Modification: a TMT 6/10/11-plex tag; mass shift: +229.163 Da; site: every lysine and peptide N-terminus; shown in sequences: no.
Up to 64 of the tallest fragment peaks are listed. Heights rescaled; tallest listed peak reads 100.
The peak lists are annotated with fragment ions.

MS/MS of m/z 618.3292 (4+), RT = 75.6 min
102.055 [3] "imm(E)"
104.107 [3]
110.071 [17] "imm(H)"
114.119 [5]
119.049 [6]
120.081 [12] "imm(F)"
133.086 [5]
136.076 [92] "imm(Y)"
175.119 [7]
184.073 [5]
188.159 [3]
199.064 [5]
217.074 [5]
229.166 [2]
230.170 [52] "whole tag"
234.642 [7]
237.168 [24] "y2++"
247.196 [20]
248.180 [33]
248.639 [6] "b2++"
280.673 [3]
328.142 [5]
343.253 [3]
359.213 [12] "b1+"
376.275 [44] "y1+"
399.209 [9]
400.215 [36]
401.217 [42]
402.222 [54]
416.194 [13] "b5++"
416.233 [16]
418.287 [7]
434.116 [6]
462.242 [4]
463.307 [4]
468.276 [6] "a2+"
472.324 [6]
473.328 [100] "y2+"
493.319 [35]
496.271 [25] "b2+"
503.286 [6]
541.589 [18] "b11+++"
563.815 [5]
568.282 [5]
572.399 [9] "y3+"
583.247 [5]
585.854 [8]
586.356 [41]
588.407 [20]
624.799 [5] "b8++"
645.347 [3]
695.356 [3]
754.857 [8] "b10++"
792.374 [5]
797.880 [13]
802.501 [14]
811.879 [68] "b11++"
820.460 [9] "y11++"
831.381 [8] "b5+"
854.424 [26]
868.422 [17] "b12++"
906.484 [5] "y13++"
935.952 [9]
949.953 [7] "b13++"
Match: EHYGN[Deamidated]FNRPYNIYVPK
Probability correct: 98%
Mods: deamidation on N5
Share of listed intensity explained: 53%
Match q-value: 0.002
From protein: Rhoptry neck protein 3 (PF3D7_1252100, Q8I4R5)
Position in protein: 1868-1883
Taxon: Plasmodium falciparum

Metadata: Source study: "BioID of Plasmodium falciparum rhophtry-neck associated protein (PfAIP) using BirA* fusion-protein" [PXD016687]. Taxonomy: Plasmodium falciparum. Sample conditions: material: schizont-infected erythrocytes; genotype: PfAIP-2xFKBP-GFP with mCherry-FRB-BirA* ligase; extract: streptavidin enrichment of biotinylated proteins; method: TMT labelling, nanoLC-MS/MS Q Exactive Plus, positive DDA; mixed samples: rapalog-treated and untreated. The digest was prepared with trypsin.